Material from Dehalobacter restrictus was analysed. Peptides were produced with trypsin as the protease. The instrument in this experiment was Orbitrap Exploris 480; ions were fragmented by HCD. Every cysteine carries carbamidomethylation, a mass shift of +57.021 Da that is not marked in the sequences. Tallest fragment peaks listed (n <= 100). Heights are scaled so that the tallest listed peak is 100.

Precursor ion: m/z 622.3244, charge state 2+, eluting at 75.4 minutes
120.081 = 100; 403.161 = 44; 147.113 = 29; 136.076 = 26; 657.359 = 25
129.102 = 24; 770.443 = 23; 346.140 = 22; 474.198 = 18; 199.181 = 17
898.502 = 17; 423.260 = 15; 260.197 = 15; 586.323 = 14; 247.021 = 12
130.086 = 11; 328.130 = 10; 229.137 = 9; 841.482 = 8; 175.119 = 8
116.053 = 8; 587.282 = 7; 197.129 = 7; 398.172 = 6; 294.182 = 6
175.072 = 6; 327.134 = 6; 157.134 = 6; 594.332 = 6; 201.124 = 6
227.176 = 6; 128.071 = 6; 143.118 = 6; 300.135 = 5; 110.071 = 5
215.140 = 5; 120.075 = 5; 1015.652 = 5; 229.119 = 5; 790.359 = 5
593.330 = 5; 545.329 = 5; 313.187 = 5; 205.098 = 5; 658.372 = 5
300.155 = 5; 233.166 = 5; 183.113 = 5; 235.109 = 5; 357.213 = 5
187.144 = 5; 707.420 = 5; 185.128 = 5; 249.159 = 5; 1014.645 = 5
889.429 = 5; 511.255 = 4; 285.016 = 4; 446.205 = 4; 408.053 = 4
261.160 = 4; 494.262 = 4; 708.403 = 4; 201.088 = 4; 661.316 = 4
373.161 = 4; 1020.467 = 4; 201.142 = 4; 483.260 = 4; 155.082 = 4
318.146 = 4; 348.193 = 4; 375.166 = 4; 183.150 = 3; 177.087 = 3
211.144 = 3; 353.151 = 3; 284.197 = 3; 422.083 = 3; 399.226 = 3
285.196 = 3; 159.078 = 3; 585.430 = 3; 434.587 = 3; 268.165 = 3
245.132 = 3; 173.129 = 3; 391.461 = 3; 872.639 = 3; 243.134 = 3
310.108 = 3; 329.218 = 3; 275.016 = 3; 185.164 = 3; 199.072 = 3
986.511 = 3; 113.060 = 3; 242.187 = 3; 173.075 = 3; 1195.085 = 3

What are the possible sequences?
{"[Gln->pyro-Glu]-QSFGALAYYLK": "99%"}

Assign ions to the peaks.
| m/z | ion |
|---|---|
| 120.081 | imm. F |
| 129.102 | y(1)-18 |
| 130.086 | y(1)-17 |
| 136.076 | imm. Y |
| 147.113 | y(1) |
| 157.134 | int AL-28 |
| 185.128 | int AL |
| 199.072 | b(2) |
| 205.098 | int FG |
| 235.109 | int SF |
| 242.187 | y(2)-18 |
| 260.197 | y(2) |
| 313.187 | int GALA |
| 318.146 | a(3) |
| 327.134 | int YY |
| 328.130 | b(3)-18 |
| 346.140 | b(3) |
| 348.193 | int LAY |
| 375.166 | a(4) |
| 398.172 | int AYY |
| 403.161 | b(4) |
| 423.260 | y(3) |
| 446.205 | a(5) |
| 474.198 | b(5) |
| 511.255 | int LAYY |
| 586.323 | y(4) |
| 587.282 | b(6) |
| 657.359 | y(5) |
| 770.443 | y(6) |
| 841.482 | y(7) |
| 898.502 | y(8) |